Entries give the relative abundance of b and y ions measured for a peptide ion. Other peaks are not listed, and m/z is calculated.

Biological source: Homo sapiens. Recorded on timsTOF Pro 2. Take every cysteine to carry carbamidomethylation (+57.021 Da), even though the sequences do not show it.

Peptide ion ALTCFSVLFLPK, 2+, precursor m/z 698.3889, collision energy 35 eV
244.166	100	y2
286.176	56	b3
357.250	62	y3
446.207	57	b4
504.318	57	y4
593.275	67	b5
617.402	34	y5
716.471	74	y6
779.376	78	b7
803.503	85	y7
950.571	60	y8
1039.528	7	b9
1110.602	54	y9
1211.649	43	y10

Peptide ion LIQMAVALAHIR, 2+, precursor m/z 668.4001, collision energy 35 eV
355.234	70	b3
486.274	78	b4
496.299	38	y4
557.312	39	b5
609.383	81	y5
680.420	100	y6
727.417	51	b7
779.489	27	y7
850.526	99	y8
981.566	60	y9
1048.597	63	b10
1109.625	64	y10

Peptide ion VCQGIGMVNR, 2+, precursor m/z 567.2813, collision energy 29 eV
388.165	28	b3
388.230	37	y3
445.186	28	b4
558.270	12	b5
576.292	100	y5
615.292	11	b6
689.376	14	y6
746.332	10	b7
746.398	31	y7
845.401	8	b8
874.456	57	y8
1034.487	3	y9

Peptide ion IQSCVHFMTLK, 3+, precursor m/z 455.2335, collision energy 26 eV
388.710	100	y6(2+)
438.244	51	y7(2+)
492.285	33	y4
518.259	38	y8(2+)
552.752	60	b9(2+)
561.775	61	y9(2+)
625.805	43	y10(2+)
639.353	33	y5
725.340	20	b6
776.412	42	y6
872.408	22	b7
875.481	41	y7

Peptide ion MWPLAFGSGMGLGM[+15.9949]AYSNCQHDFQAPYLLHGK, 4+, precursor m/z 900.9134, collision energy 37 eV
341.193	67	y3
746.369	65	b6
777.397	93	y13(2+)
803.391	92	b7
827.477	100	y7
957.949	99	y16(2+)
1039.481	20	y17(2+)
1075.000	83	y18(2+)
1135.506	95	b11
1177.028	48	y20(2+)
1248.590	51	b12

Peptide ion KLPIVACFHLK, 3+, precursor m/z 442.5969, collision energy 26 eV
352.681	100	y5(2+)
397.256	70	y3
437.734	87	y7(2+)
452.323	30	b4
542.802	70	y9(2+)
544.324	24	y4
704.355	76	y5
775.392	97	y6
874.460	69	y7
987.544	38	y8

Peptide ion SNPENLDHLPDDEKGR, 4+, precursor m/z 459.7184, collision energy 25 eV
408.696	96	y7(2+)
604.305	36	y5
704.844	60	y12(2+)
816.385	97	y7
929.469	100	y8

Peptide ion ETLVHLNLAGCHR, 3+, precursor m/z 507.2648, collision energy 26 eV
529.230	100	y4
539.272	17	y9(2+)
588.806	30	y10(2+)
600.267	86	y5
713.351	49	y6
807.436	74	b7
827.394	60	y7
940.478	55	y8
1077.537	48	y9

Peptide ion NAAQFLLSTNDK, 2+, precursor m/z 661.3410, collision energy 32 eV
257.124	36	b3
385.183	49	b4
477.230	100	y4
564.262	36	y5
645.336	43	b6
677.346	10	y6
790.430	54	y7
937.499	56	y8
1065.557	44	y9
1136.595	27	y10

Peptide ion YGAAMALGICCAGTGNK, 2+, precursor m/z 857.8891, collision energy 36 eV
221.092	55	b2
292.129	100	b3
318.177	58	y3
363.166	7	b4
419.225	63	y4
476.246	75	y5
494.207	56	b5
547.283	35	y6
565.244	92	b6
678.328	62	b7
707.314	32	y7
735.349	6	b8
848.433	82	b9
867.345	48	y8
980.429	58	y9
1008.464	43	b10
1037.450	61	y10
1150.534	54	y11
1221.571	36	y12
1352.612	34	y13
1397.601	28	b14